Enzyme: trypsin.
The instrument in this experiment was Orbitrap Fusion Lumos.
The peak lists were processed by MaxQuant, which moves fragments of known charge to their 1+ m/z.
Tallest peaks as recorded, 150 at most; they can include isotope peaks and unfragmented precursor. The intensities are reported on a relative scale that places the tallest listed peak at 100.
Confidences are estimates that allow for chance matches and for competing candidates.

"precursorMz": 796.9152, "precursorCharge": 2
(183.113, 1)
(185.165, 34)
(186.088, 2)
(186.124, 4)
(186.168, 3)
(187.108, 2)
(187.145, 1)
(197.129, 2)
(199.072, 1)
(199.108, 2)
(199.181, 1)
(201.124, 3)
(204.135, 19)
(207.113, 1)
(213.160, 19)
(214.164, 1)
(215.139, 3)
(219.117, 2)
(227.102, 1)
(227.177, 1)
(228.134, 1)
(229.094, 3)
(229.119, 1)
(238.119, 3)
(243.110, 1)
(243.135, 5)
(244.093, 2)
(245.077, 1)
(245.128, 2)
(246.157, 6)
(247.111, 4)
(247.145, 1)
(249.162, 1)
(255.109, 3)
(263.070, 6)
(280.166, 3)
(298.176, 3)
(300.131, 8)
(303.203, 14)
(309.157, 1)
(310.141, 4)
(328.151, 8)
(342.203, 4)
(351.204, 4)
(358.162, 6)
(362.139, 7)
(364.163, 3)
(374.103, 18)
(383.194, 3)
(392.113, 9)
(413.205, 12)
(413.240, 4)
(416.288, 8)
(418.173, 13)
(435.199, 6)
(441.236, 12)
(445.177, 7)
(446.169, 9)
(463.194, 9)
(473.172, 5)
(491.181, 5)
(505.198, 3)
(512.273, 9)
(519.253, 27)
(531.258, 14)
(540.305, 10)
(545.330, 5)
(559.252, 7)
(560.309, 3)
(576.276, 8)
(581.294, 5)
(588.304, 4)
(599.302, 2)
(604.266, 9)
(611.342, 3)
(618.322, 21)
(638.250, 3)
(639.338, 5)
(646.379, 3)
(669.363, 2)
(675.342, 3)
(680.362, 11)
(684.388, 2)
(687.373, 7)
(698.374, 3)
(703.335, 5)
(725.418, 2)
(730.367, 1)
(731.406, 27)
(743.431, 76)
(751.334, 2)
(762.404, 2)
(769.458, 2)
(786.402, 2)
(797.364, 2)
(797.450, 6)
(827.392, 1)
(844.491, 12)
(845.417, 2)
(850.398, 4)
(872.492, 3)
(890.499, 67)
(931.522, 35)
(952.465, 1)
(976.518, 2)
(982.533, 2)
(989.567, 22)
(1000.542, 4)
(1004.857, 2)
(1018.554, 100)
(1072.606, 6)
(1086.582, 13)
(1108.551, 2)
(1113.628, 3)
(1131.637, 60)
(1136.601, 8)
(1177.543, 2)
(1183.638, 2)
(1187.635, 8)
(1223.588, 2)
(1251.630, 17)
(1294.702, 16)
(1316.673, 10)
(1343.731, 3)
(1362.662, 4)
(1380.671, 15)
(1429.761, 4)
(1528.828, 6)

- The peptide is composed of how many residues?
  14 residues long.

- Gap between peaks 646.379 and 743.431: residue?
  The match is proline (P): gap 97.052, residue mass 97.053.

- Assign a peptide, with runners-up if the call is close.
  VLEDM[Oxidation]VFPTEIVGK
Conf.: 99%

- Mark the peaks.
  y(2) = 204.14, y(3) = 303.20, y(4) = 416.29, y(5) = 545.33, y(6) = 646.38, y(7) = 743.43, y(8) = 890.50, y(9) = 989.57, y(10) = 1136.60, y(11) = 1251.63, y(12) = 1380.67, b(2) = 213.16, b(3) = 342.20, b(5) = 604.27, b(6) = 703.34, b(7) = 850.40, b(10) = 1177.54, y(2)-H2O = 186.12, y(2)-NH3 = 187.11, y(7)-H2O = 725.42, y(8)-H2O = 872.49, y(10)-CH4SO = 1072.61, y(11)-CH4SO = 1187.64, y(12)-CH4SO = 1316.67, y(12)-H2O = 1362.66, y(13)-CH4SO = 1429.76, b(6)-CH4SO = 639.34, b(7)-CH4SO = 786.40, a(2) = 185.17, a(6) = 675.34, internal-PTE-H2O = 310.14, internal-PTE = 328.15, internal-LED = 358.16, internal-DM[Oxidation]V = 362.14, internal-EDM[Oxidation]-H2O = 374.10, internal-EDM[Oxidation] = 392.11, internal-PTEI = 441.24, internal-EDM[Oxidation]V = 491.18, internal-LEDM[Oxidation] = 505.20, internal-PTEIV = 540.31, a(2) M+1 = 186.17, b(2) M+1 = 214.16